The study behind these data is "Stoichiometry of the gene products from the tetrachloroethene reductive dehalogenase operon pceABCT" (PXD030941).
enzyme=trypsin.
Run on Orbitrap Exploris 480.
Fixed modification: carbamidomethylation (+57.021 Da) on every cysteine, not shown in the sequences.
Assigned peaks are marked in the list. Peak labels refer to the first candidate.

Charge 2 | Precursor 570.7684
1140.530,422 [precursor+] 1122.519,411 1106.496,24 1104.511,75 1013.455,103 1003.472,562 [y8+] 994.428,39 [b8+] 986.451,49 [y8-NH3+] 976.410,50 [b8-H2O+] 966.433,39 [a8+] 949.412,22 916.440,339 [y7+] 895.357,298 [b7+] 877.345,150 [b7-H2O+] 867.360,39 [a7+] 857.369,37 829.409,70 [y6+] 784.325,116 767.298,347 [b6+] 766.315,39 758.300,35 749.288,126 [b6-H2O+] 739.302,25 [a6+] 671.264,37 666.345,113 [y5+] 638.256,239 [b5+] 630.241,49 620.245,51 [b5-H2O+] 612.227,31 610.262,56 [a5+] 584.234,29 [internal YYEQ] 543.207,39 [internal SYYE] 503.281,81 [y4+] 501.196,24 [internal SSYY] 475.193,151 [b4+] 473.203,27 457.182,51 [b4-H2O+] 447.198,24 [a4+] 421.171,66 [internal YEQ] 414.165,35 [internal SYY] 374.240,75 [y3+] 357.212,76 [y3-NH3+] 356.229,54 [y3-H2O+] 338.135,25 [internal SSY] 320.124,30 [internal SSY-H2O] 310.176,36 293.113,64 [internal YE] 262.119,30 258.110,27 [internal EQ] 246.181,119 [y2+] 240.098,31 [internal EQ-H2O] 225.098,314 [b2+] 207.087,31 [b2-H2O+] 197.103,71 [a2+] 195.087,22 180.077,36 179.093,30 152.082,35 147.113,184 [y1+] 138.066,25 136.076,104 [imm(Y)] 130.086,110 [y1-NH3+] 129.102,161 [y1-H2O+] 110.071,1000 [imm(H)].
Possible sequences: {"HSSYYEQVK": 0.99}
Mods: none
Chemical formula: C51H73N13O17
Mass error: -2.2 ppm
Bonds covered: 8 of 8
Neutral mass: 1139.522 Da